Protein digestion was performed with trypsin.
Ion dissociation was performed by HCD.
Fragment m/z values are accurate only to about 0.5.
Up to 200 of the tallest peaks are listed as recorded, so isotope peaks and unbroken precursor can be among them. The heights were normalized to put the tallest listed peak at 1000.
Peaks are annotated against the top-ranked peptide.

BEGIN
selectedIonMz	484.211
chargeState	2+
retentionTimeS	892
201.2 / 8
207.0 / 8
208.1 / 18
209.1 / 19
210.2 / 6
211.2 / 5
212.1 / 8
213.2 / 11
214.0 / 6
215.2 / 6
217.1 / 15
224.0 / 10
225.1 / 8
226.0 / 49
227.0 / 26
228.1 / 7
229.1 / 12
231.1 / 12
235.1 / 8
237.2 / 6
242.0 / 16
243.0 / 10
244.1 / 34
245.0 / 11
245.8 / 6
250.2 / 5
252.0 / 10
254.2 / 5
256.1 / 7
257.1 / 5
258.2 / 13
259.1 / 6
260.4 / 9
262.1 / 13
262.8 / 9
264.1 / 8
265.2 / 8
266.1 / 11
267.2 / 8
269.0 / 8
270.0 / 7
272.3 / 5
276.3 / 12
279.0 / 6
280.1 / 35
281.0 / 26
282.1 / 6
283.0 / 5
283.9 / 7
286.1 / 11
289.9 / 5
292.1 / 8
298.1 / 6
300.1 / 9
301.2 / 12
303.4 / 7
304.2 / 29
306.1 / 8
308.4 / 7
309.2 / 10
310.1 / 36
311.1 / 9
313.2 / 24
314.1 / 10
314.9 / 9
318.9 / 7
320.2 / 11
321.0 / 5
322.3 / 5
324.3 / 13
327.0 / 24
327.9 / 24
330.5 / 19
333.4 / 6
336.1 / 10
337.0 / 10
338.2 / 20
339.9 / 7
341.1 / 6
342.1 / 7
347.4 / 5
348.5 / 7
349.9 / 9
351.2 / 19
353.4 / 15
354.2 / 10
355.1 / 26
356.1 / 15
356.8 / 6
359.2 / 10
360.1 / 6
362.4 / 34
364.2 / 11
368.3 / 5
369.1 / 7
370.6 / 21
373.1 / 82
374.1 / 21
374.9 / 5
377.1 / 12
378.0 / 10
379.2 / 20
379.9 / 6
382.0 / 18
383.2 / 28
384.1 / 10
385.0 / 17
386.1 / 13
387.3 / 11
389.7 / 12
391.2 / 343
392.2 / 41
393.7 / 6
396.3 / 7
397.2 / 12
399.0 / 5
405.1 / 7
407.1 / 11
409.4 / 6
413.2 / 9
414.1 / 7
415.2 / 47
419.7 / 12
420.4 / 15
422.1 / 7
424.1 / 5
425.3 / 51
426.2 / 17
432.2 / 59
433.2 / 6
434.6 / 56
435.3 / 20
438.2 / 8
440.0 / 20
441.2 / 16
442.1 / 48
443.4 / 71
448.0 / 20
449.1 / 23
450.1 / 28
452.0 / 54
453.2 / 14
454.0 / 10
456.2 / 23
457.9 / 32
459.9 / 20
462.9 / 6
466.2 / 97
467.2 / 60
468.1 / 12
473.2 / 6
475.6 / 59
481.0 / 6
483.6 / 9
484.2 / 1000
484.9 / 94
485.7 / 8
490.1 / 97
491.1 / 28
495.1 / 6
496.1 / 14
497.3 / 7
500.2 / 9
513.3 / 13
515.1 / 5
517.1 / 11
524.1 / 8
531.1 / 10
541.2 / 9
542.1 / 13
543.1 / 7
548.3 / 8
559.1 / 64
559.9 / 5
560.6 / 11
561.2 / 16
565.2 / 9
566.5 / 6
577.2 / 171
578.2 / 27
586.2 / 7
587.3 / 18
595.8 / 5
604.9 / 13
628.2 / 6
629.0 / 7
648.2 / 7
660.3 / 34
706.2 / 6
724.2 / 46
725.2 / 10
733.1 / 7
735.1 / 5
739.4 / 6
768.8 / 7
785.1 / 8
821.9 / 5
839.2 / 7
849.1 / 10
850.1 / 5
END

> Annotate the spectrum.
| m/z | ion |
|---|---|
| 304.2 | y2 |
| 391.2 | y3 |
| 490.1 | y4 |
| 577.2 | y5 |
| 724.2 | y6 |
| 244.1 | b2 |
| 226.0 | b2-H2O |
| 373.1 | b3-H2O |
| 450.1 | a4 |
| 392.2 | y3 M+1 |
| 491.1 | y4 M+1 |
| 578.2 | y5 M+1 |
| 725.2 | y6 M+1 |

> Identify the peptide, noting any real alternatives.
ENM[Oxidation]SVSER [firm, 99%]

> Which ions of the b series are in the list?
b2.

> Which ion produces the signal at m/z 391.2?
m/z 391.2: y3, the last 3 residues (SER), charge 1+.

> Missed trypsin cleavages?
The peptide contains none.